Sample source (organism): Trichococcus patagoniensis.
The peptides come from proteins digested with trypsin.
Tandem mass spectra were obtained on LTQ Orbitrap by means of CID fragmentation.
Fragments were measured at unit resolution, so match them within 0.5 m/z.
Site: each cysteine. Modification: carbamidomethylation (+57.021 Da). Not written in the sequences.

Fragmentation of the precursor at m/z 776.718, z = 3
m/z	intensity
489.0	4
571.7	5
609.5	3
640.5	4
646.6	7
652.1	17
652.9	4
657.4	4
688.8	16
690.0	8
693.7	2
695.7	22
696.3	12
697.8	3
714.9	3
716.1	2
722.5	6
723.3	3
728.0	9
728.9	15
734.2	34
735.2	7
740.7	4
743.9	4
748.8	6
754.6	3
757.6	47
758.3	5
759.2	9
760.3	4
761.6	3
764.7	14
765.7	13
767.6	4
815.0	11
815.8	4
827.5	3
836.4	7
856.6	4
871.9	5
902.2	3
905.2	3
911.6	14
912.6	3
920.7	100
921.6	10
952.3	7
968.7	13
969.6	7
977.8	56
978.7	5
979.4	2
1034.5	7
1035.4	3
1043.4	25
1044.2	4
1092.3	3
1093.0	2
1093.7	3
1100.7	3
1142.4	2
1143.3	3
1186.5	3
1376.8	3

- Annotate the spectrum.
  657.4 y6, 1376.8 y14, 688.8 y14²⁺, 757.6 y15²⁺ +H, 815.0 y16²⁺ +D, 920.7 y18²⁺ +PN, 977.8 y19²⁺ +N, 652.1 y19³⁺, 1043.4 y20²⁺ +M, 695.7 y20³⁺, 728.9 y21³⁺ +V, 952.3 b9, 1186.5 b11 +PH, 743.9 b15²⁺, 836.4 b17²⁺ +GK, 728.0 b22³⁺, 767.6 y7-H2O, 911.6 y18-H2O²⁺, 968.7 y19-H2O²⁺

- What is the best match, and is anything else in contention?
  GSVMNPNDHPHGGGEGKSPIGRK (99%)

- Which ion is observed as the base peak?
  At m/z 920.7 the ion is y18²⁺, which denotes the last 18 residues (PNDHPHGGGEGKSPIGRK), charge 2+.

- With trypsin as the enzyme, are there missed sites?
  2: after K17 and R22.

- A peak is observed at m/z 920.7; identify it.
  The peak at m/z 920.7 belongs to y18²⁺, i.e. the last 18 residues (PNDHPHGGGEGKSPIGRK), charge 2+.